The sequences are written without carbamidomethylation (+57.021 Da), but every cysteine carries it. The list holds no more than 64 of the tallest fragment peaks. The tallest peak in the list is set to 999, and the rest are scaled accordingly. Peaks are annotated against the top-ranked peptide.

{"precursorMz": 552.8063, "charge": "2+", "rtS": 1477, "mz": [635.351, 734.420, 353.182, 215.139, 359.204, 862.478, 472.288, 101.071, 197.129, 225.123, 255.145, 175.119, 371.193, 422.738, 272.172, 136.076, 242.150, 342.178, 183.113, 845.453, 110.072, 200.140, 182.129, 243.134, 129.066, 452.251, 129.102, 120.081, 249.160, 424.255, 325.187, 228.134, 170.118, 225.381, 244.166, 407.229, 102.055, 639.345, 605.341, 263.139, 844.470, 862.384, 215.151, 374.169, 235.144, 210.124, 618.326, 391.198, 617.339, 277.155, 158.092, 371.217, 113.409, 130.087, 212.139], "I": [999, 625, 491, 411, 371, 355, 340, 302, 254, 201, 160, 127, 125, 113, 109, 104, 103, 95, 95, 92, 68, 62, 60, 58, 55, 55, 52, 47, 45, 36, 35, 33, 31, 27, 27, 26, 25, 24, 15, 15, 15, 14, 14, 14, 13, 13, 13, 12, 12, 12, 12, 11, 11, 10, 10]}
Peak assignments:
- y1, 175.119
- y2, 272.172
- y3, 359.204
- y4, 472.288
- y5, 635.351
- y6, 734.420
- y7, 862.478
- b2, 243.134
- b3, 371.193
- y1-17, 158.092
- y2-17, 255.145
- y3-17, 342.178
- y4-17^2+, 228.134
- y5-18, 617.339
- y5-17, 618.326
- y7-18, 844.470
- y7-17, 845.453
- y7-18^2+, 422.738
- b2-18, 225.123
- b3-18, 353.182
- b4-18, 452.251
- a1, 102.055
- a2, 215.139
- int. VY-28, 235.144
- int. LQ, 242.150
- int. YI-28, 249.160
- int. VY, 263.139
- int. YI, 277.155
- int. QVY, 391.198
- immonium Q, 101.071
- immonium Y, 136.076
Interpretation: ELQVYISPR (0.99)
Modified residues: none
Precursor mass error: +0.5 ppm
Backbone bonds with an ion: 7 of 8
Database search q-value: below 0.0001
Measured neutral mass: 1103.598 Da
Stretches of unproven order: E1-L2

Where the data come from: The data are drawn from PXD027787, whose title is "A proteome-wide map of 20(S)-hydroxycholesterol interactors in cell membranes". Sampled organism(s): Mus musculus. The sample: strain: NIH3T3; material: cell lysate; extract: biotinylated 20(S)-hydroxycholesterol probe pulldown. Digestion of the proteins employed trypsin. Method used for fragmentation: HCD.